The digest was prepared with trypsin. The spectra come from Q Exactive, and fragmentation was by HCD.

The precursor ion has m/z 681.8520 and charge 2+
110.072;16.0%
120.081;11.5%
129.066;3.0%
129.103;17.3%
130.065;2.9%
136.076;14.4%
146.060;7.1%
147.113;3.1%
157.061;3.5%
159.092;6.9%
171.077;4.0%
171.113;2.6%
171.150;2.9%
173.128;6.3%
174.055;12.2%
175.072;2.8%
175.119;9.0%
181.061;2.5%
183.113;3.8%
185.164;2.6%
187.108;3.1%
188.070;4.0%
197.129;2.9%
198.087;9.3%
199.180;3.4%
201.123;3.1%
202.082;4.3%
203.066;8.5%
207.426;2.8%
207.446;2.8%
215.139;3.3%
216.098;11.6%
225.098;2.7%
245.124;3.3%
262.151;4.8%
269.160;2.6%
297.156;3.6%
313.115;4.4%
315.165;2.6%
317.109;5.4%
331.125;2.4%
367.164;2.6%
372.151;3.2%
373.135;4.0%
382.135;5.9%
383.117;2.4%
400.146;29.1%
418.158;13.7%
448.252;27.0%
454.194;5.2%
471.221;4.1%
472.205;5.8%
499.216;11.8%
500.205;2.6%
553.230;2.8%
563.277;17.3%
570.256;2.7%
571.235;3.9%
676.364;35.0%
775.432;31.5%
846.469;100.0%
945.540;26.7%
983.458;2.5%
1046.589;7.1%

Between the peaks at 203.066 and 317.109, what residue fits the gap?
The residue mass of asparagine (N) is 114.043, which matches the gap of 114.043.

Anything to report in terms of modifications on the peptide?
Modifications to report: none.

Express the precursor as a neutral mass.
1361.689 Da, the result of (m/z minus 1.00728) times 2.

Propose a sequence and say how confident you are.
SDNTVAVLDSVSR - confident, 99%

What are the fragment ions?
171.113 [internal-VA], 173.128 [internal-TV-28], 175.072 [a2], 175.119 [y1], 183.113 [internal-TV-18], 187.108 [internal-SV], 198.087 [internal-NT-18], 201.123 [internal-TV], 203.066 [b2], 216.098 [internal-NT], 245.124 [y2-17], 262.151 [y2], 297.156 [internal-NTV-18], 313.115 [internal-DNT-18], 315.165 [internal-NTV], 317.109 [b3], 331.125 [internal-DNT], 400.146 [b4-18], 418.158 [b4], 448.252 [y4], 499.216 [b5-18], 500.205 [b5-17], 563.277 [y5], 570.256 [b6-18], 571.235 [b6-17], 676.364 [y6], 775.432 [y7], 846.469 [y8], 945.540 [y9], 1046.589 [y10]

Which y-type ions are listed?
y1, y2, y4, y5, y6, y7, y8, y9 and y10.